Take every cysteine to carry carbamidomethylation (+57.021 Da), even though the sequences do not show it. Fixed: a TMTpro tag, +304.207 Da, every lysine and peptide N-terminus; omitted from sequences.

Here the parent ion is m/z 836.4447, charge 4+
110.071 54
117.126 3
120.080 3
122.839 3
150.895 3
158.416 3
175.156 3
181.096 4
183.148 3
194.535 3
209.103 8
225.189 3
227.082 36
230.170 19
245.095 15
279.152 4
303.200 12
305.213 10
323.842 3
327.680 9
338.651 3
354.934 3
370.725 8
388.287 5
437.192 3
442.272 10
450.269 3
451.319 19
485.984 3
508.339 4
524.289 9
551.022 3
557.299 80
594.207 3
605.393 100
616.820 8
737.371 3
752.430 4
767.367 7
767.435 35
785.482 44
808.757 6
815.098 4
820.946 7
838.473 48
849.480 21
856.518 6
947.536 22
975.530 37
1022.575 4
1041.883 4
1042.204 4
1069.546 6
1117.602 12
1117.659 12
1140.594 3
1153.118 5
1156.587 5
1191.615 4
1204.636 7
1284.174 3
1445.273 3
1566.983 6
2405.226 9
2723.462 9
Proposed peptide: HDPLAHAGEADDEGGKLTAPM(ox)PGK 0.99
Modified residues: oxidation on M21
Molecular formula: C126[13C]21H235N33[15N]6O46S
Theoretical neutral mass: 3341.7496 Da
Error: +0.0 ppm
Intensity explained: 71%
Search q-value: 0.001
Order not shown by the fragments: A7-E9, A10-D12, E13-A19
Annotation: y1 = 451.319, y2 = 508.339, y3 = 605.393, y3++ = 303.200, y4 = 752.430, y5 = 849.480, b1 = 442.272, b2 = 557.299, b2++ = 279.152, b3++ = 327.680, b4 = 767.435, b5 = 838.473, b6 = 975.530, b9++ = 616.820, b12++ = 767.367, y5-CH4SO = 785.482, y6-CH4SO = 856.518, y17-NH3++ = 1140.594, b18-H2O = 2405.226, a6 = 947.536, AH internal = 209.103, PM(ox) internal = 245.095, immonium H = 110.071, cleaved tag = 305.213

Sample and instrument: The digesting enzyme was trypsin. Which instrument? Orbitrap Exploris 480. Where isotope peaks gave a fragment's charge, it was converted to its singly charged m/z.